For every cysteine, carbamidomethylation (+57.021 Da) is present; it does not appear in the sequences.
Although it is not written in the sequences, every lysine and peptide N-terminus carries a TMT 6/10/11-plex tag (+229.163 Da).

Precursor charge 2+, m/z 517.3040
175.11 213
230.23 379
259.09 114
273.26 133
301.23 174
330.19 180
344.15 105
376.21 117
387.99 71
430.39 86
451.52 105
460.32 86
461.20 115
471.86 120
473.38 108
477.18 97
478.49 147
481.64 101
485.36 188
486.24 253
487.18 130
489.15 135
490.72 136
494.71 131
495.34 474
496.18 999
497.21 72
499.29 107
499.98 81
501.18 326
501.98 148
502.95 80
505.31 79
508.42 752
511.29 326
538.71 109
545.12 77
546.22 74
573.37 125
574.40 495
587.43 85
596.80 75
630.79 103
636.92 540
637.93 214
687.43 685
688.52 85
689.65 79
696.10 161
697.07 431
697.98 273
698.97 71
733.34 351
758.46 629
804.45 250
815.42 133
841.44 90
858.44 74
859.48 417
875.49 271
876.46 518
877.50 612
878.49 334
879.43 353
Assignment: ACIIATR
Reliability: 0.98
Modified residues: only the fixed ones; Elemental formula: C41[13C]4H81N12[15N]O12S; Mass error: -1.8 ppm; Share of listed intensity explained: 31%; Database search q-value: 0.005; Protein: Peroxisomal acyl-coenzyme A oxidase 2 (Acox2, P97562); Organism: Rattus norvegicus
Interpreted peaks: 508.42 (prec-H2O++) | 687.43 (b4) | 758.46 (b5) | 574.40 (b3) | 859.48 (b6) | 733.34 (y6) | 175.11 (y1) | 330.19 (y3-NH3) | 301.23 (b1) | 273.26 (a1) | 573.37 (y5) | 461.20 (b2) | 841.44 (b6-H2O) | 460.32 (y4) | 688.52 (b4 13C)

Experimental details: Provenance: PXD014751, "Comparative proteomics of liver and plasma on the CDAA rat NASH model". The material is from Rattus norvegicus. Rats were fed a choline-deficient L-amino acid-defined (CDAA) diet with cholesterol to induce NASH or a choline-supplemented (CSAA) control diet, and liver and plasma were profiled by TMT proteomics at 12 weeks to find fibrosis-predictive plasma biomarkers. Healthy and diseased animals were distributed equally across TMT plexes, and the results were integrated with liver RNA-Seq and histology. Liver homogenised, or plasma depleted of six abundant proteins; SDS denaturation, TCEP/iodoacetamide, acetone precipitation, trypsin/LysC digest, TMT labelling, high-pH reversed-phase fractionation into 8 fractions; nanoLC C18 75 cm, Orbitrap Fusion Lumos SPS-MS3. Conditions of this sample: strain: Han Wistar (RjHan:WI); time: 12 weeks on diet; diet: CDAA and CSAA animals mixed in one TMT plex. The sample was digested using trypsin. Setup: Orbitrap Fusion Lumos, CID. The fragment scans are low resolution (about ±0.5 m/z).